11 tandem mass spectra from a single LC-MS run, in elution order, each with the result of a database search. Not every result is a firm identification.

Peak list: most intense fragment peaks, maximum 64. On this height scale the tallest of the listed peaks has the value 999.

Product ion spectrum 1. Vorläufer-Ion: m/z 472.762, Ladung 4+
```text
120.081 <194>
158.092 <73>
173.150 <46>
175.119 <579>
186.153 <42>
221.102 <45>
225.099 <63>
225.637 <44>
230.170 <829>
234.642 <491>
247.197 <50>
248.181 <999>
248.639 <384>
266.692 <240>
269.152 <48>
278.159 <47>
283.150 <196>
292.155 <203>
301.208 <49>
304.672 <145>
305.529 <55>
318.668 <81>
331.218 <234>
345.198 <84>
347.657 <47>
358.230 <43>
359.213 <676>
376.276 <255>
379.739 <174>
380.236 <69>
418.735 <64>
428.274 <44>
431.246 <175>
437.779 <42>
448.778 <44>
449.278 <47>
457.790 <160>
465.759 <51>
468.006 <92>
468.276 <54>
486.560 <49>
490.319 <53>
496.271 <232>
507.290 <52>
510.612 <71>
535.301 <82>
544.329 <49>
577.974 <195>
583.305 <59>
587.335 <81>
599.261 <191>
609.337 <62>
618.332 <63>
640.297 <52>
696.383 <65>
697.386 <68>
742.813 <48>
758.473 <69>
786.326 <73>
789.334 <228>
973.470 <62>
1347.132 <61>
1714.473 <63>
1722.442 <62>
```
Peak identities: y1 175.119; y2 2+ 266.692; y4 758.473; y4 2+ 379.739; y5 2+ 457.790; y5 3+ 305.529; y10 2+ 696.383; b1 359.213; b2 496.271; b2 2+ 248.639; b3 583.305; b3 2+ 292.155; y1-NH3 158.092; y5-NH3 2+ 449.278; y7-NH3 2+ 535.301; b3-H2O 2+ 283.150; b4-H2O 2+ 318.668; a2 468.276; prec-H2O 4+ 468.006; HS internal 225.099; Imm-F 120.081; cleaved tag 230.170
Peptide call: (tmt)-EHSAFGDRPEK(tmt)R isolated at M+1
Reliability: 99%

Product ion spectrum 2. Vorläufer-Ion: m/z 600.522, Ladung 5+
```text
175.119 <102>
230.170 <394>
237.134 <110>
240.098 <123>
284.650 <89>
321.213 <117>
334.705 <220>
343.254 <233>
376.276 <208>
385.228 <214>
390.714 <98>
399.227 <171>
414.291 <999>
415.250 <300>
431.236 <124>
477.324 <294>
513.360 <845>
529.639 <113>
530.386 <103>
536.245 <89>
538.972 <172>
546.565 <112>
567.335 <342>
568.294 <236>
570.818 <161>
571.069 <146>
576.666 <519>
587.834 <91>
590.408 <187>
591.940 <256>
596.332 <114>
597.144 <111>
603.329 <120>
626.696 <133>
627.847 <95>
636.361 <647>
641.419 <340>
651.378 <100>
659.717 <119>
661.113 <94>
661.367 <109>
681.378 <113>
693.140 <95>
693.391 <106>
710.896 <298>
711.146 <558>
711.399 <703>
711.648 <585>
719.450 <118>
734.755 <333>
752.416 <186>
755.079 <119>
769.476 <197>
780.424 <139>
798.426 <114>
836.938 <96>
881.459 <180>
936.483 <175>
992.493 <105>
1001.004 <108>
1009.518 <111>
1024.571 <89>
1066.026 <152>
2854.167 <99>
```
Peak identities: y1 175.119; y3 431.236; y4 568.294; y4 2+ 284.650; y5 681.378; y6 752.416; y7 881.459; y8 1009.518; y13 2+ 836.938; y15 2+ 936.483; y16 2+ 1001.004; b1 343.254; b2 414.291; b3 513.360; b4 641.419; b5 769.476; y8-NH3 992.493; cleaved tag 230.170
Peptide call: (tmt)-LAVQQVEEAQQLREHQEALHQQR isolated at M+1
Reliability: 99%

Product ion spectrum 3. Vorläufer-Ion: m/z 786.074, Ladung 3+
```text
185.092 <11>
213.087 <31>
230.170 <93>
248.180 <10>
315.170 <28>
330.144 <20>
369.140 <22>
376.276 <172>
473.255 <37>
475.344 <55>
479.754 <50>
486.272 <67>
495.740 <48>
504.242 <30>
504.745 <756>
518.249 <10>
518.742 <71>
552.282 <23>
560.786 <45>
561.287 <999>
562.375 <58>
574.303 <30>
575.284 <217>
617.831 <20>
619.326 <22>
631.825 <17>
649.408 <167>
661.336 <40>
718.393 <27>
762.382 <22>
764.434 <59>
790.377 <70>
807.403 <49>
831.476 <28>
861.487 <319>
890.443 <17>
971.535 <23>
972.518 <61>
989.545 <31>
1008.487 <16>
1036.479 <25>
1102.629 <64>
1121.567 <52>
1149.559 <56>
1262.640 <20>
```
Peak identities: y1 376.276; b2 473.255; b6 971.535; b6 2+ 486.272; b11 2+ 790.377; y11-NH3 2+ 762.382
Peptide call: (tmt)-NEQTLRADQM(ox)FPSESK(tmt) isolated at M+1
Reliability: 40%

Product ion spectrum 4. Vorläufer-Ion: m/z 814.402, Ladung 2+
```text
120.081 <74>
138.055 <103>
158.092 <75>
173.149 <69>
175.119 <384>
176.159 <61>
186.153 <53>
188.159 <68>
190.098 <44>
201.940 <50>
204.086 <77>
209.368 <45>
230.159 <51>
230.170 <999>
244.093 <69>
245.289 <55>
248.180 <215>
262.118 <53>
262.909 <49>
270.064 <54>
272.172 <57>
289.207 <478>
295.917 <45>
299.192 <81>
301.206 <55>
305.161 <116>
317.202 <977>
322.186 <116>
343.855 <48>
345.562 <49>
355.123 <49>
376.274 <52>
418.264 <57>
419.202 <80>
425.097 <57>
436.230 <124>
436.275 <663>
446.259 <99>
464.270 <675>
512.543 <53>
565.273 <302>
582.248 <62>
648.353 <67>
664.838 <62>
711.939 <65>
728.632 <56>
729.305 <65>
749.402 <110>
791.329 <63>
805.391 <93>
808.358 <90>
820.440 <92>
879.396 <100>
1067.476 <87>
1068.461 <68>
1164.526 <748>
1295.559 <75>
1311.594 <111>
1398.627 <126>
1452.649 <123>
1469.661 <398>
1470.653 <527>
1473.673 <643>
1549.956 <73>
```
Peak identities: y1 175.119; y2 322.186; y3 436.230; y4 565.273; y6 808.358; y7 879.396; y9 1067.476; y10 1164.526; y11 1311.594; b1 317.202; b2 464.270; b4 648.353; b5 749.402; b6 820.440; y1-NH3 158.092; y2-NH3 305.161; y3-NH3 419.202; y6-NH3 791.329; b2-H2O 446.259; a1 289.207; a2 436.275; prec-H2O 2+ 805.391; NE internal 244.093; NF internal 262.118; Imm-F 120.081; cleaved tag 230.170
Peptide call: (tmt)-SFPSTANEENFR
Reliability: 99%

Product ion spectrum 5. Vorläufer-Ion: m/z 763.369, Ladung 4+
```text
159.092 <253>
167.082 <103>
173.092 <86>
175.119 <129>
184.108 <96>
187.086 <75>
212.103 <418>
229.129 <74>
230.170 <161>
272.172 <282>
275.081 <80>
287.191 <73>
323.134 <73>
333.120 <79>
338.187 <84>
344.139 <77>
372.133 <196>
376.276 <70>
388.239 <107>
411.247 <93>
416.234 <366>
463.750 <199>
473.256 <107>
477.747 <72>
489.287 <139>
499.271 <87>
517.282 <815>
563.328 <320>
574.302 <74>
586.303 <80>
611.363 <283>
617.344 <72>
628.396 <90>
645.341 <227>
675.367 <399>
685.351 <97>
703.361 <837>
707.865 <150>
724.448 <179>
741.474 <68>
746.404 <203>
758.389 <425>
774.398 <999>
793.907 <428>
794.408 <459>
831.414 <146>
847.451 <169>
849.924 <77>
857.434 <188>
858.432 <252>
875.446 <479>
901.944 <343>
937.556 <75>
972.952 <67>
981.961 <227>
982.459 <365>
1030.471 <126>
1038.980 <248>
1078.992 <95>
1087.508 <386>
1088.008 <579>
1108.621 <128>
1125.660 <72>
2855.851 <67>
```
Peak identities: y1 175.119; y2 272.172; y5 628.396; y6 741.474; y10 2+ 563.328; y12 2+ 707.865; y13 2+ 758.389; y14 2+ 793.907; y15 2+ 858.432; y16 2+ 901.944; y17 2+ 981.961; y18 2+ 1038.980; y19 2+ 1087.508; b1 287.191; b2 416.234; b3 517.282; b4 703.361; b5 774.398; b6 875.446; y3-NH3 411.247; y5-NH3 611.363; y6-NH3 724.448; y8-NH3 937.556; y10-NH3 1108.621; y17-H2O 2+ 972.952; y18-NH3 2+ 1030.471; y19-NH3 2+ 1078.992; b3-H2O 499.271; b4-H2O 685.351; b6-H2O 857.434; a2 388.239; a3 489.287; a4 675.367; a5 746.404; a6 847.451; AT internal 173.092; PN-CO internal 184.108; PN internal 212.103; NC(cam) internal 275.081; ATC(cam) internal 333.120; PNC(cam) internal 372.133; Imm-W 159.092; cleaved tag 230.170; y14 2+ iso1 794.408; y17 2+ iso1 982.459; y19 2+ iso1 1088.008
Peptide call: (tmt)-GETWATPNC(cam)SEATC(cam)EGNNVISLRPR isolated at M+2
Reliability: 99%

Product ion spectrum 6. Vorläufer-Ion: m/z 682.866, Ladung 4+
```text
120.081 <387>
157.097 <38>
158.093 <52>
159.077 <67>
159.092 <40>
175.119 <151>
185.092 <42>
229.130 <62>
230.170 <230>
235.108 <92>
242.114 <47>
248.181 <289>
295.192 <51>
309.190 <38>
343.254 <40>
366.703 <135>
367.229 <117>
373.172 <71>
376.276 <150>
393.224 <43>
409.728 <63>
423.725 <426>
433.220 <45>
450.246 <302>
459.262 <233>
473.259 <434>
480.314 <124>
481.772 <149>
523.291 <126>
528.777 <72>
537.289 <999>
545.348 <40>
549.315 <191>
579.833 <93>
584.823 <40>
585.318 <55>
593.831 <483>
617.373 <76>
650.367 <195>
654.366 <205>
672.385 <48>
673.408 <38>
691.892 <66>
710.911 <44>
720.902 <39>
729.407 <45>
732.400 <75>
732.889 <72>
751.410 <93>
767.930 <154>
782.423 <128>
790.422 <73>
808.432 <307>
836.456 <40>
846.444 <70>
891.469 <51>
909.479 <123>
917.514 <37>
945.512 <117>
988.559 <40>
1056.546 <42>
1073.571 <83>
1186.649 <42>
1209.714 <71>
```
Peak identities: y1 175.119; y3 393.224; y4 450.246; y5 549.315; y6 650.367; y7 751.410; y8 808.432; y9 909.479; y10 1056.546; y10 2+ 528.777; b1 367.229; b2 480.314; b3 617.373; b3 2+ 309.190; b4 732.400; b4 2+ 366.703; b5 846.444; b5 2+ 423.725; b6 945.512; b6 2+ 473.259; b7 1073.571; b7 2+ 537.289; b8 1186.649; b8 2+ 593.831; b11 2+ 729.407; b13 2+ 836.456; y1-NH3 158.093; y2-NH3 229.130; y4-NH3 433.220; y8-H2O 790.422; y9-H2O 891.469; b8-H2O 2+ 584.823; b8-NH3 2+ 585.318; b10-H2O 2+ 691.892; a6 917.514; GV internal 157.097; TG internal 159.077; TGVD internal 373.172; Imm-F 120.081; cleaved tag 230.170
Peptide call: (tmt)-HLHDNVQLITGVDFTGTTVGFAR isolated at M+1
Reliability: 99%

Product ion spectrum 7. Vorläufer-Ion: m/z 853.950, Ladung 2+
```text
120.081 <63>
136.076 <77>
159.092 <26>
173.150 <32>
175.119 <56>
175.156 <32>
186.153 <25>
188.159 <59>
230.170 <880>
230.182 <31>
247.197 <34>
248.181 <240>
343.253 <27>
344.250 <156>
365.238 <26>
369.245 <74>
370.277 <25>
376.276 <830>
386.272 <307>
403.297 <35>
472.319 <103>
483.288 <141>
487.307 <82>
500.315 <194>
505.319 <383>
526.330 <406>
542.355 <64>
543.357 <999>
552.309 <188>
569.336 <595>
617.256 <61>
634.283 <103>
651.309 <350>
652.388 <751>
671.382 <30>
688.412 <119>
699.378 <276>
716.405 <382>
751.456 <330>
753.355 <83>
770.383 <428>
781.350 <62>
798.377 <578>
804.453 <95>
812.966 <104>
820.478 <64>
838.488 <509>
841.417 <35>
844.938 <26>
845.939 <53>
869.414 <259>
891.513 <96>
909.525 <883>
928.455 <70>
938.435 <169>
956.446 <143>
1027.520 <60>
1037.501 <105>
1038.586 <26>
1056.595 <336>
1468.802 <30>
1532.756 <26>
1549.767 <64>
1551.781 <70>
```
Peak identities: y1 376.276; y2 505.319; y3 652.388; y4 751.456; y5 838.488; y6 909.525; y7 1056.595; b1 386.272; b2 500.315; b3 651.309; b4 798.377; b5 869.414; b6 956.446; y2-H2O 487.307; y5-H2O 820.478; y6-H2O 891.513; y7-H2O 1038.586; b2-NH3 483.288; b3-NH3 634.283; b4-NH3 781.350; b6-H2O 938.435; b7-H2O 1037.501; a2 472.319; a4 770.383; a5 841.417; a6 928.455; prec-H2O 2+ 844.938; Imm-F 120.081; cleaved tag 230.170
Peptide call: (tmt)-RNC(triox)FASVFEK(tmt)
Reliability: 90%

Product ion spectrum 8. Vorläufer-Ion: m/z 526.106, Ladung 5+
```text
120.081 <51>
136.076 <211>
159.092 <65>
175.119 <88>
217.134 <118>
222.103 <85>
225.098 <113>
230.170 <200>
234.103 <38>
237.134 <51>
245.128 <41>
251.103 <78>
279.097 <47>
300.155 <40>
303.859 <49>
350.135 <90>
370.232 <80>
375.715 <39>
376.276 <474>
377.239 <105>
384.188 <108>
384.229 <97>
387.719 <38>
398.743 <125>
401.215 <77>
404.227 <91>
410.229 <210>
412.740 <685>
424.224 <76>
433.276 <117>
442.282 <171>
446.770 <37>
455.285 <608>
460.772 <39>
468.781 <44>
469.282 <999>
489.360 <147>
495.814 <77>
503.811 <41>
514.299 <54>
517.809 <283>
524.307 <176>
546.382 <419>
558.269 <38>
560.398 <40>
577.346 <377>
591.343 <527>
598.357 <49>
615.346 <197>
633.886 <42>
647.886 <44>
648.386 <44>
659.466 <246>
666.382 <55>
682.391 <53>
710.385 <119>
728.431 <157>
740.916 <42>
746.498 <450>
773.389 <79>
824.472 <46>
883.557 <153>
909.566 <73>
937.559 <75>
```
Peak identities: y1 376.276; y2 489.360; y3 546.382; y4 659.466; y5 746.498; y6 883.557; y6 2+ 442.282; y10 2+ 666.382; b4 2+ 384.229; b5 824.472; b5 2+ 412.740; b6 937.559; b6 2+ 469.282; b7 2+ 517.809; b8 2+ 591.343; b9 2+ 647.886; b11 2+ 740.916; y6-H2O 2+ 433.276; b4-NH3 2+ 375.715; b5-NH3 2+ 404.227; b6-NH3 2+ 460.772; a6 909.566; FP-CO internal 217.134; HS internal 225.098; VH internal 237.134; FP internal 245.128; DY-CO internal 251.103; DY internal 279.097; LAD internal 300.155; ADY internal 350.135; Imm-F 120.081; Imm-Y 136.076; cleaved tag 230.170; b9 2+ iso1 648.386
Peptide call: (tmt)-RFPHGIPFLADYVHSLGLK(tmt) isolated at M+1
Reliability: 99%

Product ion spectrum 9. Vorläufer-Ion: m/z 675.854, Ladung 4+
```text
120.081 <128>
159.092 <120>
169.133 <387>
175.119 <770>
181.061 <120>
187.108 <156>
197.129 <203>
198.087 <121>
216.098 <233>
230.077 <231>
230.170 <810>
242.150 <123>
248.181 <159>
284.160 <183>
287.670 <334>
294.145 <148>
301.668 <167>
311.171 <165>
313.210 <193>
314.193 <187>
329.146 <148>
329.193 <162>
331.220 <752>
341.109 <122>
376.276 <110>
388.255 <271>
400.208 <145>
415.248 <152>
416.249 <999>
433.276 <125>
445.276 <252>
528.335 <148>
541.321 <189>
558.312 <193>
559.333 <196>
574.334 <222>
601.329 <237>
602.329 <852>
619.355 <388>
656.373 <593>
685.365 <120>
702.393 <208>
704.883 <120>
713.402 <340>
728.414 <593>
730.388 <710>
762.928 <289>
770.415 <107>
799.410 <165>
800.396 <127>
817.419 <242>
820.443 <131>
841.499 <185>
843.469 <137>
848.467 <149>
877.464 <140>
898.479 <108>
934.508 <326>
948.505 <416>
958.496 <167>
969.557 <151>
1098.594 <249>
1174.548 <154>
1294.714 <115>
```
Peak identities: y1 175.119; y2 331.220; y4 559.333; y9 2+ 558.312; y11 2+ 656.373; y13 2+ 762.928; y14 2+ 820.443; y15 2+ 877.464; b1 416.249; b2 602.329; b3 730.388; b4 817.419; b7 1174.548; y2-H2O 313.210; y2-NH3 314.193; y4-H2O 541.321; y6-NH3 770.415; y7-NH3 898.479; y9-NH3 1098.594; y11-NH3 1294.714; y12-NH3 2+ 704.883; b4-H2O 799.410; b4-NH3 800.396; a1 388.255; a2 574.334; a3 702.393; PV-CO internal 169.133; VS internal 187.108; PV internal 197.129; QS-H2O internal 198.087; QS internal 216.098; ND internal 230.077; LQ internal 242.150; PVS internal 284.160; VNP internal 311.171; NDV internal 329.146; Imm-W 159.092; cleaved tag 230.170
Peptide call: (tmt)-WWQSQNDVNPVSLQLDLDRR isolated at M+2
Reliability: 99%

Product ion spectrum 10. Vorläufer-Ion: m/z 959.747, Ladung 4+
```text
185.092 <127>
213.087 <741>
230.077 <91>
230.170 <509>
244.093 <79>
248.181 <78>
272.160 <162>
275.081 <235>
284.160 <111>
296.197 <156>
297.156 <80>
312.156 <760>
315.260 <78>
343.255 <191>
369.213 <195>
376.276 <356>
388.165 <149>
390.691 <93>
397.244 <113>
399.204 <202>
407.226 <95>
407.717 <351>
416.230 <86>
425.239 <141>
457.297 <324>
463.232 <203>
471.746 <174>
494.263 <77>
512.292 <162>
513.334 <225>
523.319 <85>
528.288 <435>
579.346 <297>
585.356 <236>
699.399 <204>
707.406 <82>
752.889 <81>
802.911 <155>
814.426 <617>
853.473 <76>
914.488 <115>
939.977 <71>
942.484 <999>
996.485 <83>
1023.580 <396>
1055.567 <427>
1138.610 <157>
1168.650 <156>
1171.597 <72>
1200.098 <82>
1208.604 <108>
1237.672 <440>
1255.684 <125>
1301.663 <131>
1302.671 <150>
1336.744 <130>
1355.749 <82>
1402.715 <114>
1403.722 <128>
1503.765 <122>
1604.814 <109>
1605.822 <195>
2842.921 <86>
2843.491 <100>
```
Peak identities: y1 376.276; y2 513.334; b1 343.255; b2 457.297; b3 585.356; b4 699.399; b5 814.426; b6 942.484; b7 1055.567; b8 1168.650; b9 1255.684; y5-CH4SO 853.473; y7-CH4SO 1023.580; y8-CH4SO 1138.610; y9-CH4SO 1301.663; y10-CH4SO 1402.715; y11-CH4SO 1503.765; y12-CH4SO 1604.814; b9-H2O 1237.672; b10-H2O 1336.744; a1 315.260; a6 914.488; SVP internal 284.160; VPD internal 312.156; INC(cam) internal 388.165; LSVP internal 397.244; PDVI internal 425.239; cleaved tag 230.170; y9-CH4SO iso1 1302.671; y10-CH4SO iso1 1403.722; y12-CH4SO iso1 1605.822
Peptide call: (tmt)-LNQNDQLLSVPDVINC(cam)LTTTYDGLEQM(ox)HK(tmt) isolated at M+2
Reliability: 80%

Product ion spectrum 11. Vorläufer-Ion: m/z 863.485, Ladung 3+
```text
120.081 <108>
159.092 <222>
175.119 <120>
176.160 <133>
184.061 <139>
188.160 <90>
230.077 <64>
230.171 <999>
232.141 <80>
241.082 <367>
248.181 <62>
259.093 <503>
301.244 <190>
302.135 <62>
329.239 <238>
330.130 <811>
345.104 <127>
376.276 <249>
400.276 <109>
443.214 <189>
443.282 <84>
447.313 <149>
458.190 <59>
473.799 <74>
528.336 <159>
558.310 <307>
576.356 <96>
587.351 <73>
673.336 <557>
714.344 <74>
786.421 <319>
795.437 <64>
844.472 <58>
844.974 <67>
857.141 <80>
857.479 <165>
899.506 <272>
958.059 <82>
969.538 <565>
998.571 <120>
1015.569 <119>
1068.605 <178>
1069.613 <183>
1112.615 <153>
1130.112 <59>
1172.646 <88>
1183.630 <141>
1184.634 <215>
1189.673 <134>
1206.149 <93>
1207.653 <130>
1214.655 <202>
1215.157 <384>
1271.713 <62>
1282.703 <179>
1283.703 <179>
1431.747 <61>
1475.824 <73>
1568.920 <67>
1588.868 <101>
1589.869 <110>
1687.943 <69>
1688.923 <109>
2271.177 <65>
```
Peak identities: y1 376.276; y2 447.313; y3 576.356; y6 2+ 473.799; y8 1189.673; y11 1588.868; y12 1687.943; y12 2+ 844.472; b1 329.239; b2 443.282; b3 558.310; b4 673.336; b5 786.421; b6 899.506; b7 998.571; b8 1112.615; y8-NH3 1172.646; y9-NH3 1271.713; a1 301.244; prec-NH3 3+ 857.141; NDD internal 345.104; NDDI internal 458.190; Imm-W 159.092; cleaved tag 230.171; y12 2+ iso1 844.974; prec-NH3 3+ iso1 857.479; y11 iso1 1589.869
Peptide call: (tmt)-VNDDIIVNWVNETLREAK(tmt) isolated at M+2
Reliability: 99%

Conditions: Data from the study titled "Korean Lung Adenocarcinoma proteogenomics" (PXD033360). Organism(s): Homo sapiens. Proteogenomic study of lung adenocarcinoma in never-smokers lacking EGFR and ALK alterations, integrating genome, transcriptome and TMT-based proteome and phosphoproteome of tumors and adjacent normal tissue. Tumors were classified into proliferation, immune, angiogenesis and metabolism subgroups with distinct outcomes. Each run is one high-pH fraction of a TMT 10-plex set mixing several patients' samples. The peptides result from digestion with trypsin. Acquisition details: instrument Q Exactive, fragmentation HCD.